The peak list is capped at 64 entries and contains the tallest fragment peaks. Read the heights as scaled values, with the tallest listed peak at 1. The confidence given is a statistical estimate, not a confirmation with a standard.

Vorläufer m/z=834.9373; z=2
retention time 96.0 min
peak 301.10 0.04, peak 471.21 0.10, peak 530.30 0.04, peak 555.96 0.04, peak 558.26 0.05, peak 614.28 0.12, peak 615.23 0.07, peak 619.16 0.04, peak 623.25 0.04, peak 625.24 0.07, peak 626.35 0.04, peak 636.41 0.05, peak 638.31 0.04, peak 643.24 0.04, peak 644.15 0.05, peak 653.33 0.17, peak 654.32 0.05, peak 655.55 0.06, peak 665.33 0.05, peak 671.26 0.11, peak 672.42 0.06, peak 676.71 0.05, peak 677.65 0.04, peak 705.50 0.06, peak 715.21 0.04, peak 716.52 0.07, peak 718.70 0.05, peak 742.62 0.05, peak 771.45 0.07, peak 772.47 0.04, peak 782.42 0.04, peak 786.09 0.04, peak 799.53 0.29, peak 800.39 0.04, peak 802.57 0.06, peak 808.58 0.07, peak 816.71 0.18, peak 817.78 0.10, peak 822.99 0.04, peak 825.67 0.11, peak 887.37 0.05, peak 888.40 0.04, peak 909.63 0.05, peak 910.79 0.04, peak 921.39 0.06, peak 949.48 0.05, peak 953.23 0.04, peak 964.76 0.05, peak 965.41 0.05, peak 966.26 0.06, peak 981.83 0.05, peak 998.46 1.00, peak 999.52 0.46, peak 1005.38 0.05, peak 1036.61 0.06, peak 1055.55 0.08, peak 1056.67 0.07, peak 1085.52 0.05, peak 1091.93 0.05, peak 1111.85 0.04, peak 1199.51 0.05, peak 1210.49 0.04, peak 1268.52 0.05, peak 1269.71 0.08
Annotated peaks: 614.28 (y5); 998.46 (y9); 471.21 (b4); 558.26 (b5); 671.26 (b6); 1055.55 (b10); 653.33 (b6-H2O); 530.30 (a5); 643.24 (a6); 825.67 (precursor-H2O++); 672.42 (b6 isotope); 999.52 (y9 isotope); 1056.67 (b10 isotope)
Proposed peptide: (+57.02)-GQLDSIPVSTPLC(+57.02)PK
Est. probability: 0.30
Lower-ranked matches: GQLD(+57.02)SIPVSTPLC(+57.02)PK 0.05
Observed mass: 1667.860 Da

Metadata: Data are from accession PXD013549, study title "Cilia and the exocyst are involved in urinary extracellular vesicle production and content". Sample species: Canis lupus familiaris. Experimental condition: strain: MDCK; material: extracellular vesicles from conditioned medium; medium: MEM with 5% exosome-depleted FBS; extract: ultracentrifugation pellet, tryptic digest. The sample was digested using trypsin. Recorded on LTQ Orbitrap Elite. Expect fragment mass errors of up to 0.5 m/z.